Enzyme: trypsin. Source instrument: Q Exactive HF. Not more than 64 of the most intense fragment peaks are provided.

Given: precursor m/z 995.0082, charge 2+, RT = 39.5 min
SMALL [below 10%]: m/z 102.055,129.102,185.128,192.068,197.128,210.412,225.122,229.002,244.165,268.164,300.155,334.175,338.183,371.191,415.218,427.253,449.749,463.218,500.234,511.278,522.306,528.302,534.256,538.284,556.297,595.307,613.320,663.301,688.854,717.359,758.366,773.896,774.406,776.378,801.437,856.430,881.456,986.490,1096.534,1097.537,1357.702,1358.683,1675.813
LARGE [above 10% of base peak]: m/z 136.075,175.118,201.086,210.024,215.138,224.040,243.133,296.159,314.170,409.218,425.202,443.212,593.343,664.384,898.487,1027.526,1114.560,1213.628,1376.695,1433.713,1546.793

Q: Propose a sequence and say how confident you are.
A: ELAELGYVSEPHAAIAYR
ID confidence: 99%
Next best: none found

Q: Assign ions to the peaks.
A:
175.118 y1
338.183 y2
409.218 y3
522.306 y4
593.343 y5
664.384 y6
801.437 y7
898.487 y8
1027.526 y9
1114.560 y10
1213.628 y11
1376.695 y12
688.854 y12++
1433.713 y13
717.359 y13++
1546.793 y14
773.896 y14++
1675.813 y15
243.133 b2
314.170 b3
443.212 b4
556.297 b5
613.320 b6
776.378 b7
881.456 y8-NH3
1096.534 y10-H2O
1097.537 y10-NH3
1358.683 y12-H2O
225.122 b2-H2O
296.159 b3-H2O
425.202 b4-H2O
538.284 b5-H2O
595.307 b6-H2O
758.366 b7-H2O
102.055 a1
215.138 a2
415.218 a4
528.302 a5
986.490 parent-NH3++
185.128 internal LA
201.086 internal AE
300.155 internal ELG
334.175 internal LGY
371.191 internal AELG
427.253 internal LAEL
463.218 internal ELGY
136.075 imm(Y)

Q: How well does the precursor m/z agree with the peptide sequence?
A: Since the calculated m/z is 995.0074, the error works out to +0.8 ppm.